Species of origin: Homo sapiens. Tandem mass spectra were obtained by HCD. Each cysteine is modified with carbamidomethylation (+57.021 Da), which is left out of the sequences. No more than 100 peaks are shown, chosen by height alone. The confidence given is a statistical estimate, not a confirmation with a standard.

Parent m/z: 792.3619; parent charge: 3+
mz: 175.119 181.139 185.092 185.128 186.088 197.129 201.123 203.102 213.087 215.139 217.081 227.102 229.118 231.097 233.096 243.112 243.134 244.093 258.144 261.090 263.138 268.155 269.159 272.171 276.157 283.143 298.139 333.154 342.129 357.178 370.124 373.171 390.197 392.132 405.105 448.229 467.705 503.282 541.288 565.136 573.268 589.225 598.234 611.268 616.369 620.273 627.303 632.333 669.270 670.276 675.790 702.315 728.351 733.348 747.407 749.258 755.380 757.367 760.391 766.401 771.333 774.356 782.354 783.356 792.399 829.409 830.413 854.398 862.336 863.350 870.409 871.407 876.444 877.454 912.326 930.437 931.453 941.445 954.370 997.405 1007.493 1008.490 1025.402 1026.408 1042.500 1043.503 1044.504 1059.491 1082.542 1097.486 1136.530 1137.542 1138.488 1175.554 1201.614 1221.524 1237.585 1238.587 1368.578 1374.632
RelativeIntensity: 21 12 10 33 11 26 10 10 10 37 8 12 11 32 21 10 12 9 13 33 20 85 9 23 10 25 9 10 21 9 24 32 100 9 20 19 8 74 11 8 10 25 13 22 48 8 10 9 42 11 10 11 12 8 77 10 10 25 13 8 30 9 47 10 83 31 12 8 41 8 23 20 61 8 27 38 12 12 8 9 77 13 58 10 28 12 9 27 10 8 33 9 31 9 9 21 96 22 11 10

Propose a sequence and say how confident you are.
* LAICDECYITEMEMLLNEK	99%

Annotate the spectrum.
276.157 [y2] | 390.197 [y3] | 503.282 [y4] | 616.369 [y5] | 747.407 [y6] | 876.444 [y7] | 1007.493 [y8] | 1136.530 [y9] | 1237.585 [y10] | 757.367 [y12++] | 185.128 [b2] | 573.268 [b5] | 702.315 [b6] | 862.336 [b7] | 1025.402 [b8] | 1138.488 [b9] | 1368.578 [b11] | 258.144 [y2-H2O] | 373.171 [y3-NH3] | 1221.524 [b10-H2O] | 997.405 [a8] | 197.129 [int IT-H2O] | 203.102 [int TE-CO] | 213.087 [int TE-H2O] | 215.139 [int IT] | 231.097 [int TE] | 233.096 [int EM-CO] | 244.093 [int NE] | 261.090 [int EM] | 357.178 [int LNE] | 392.132 [int MEM] | 405.105 [int CDE] | 565.136 [int CDEC] | 877.454 [y7 isotope] | 1008.490 [y8 isotope] | 1026.408 [b8 isotope] | 1137.542 [y9 isotope] | 1238.587 [y10 isotope]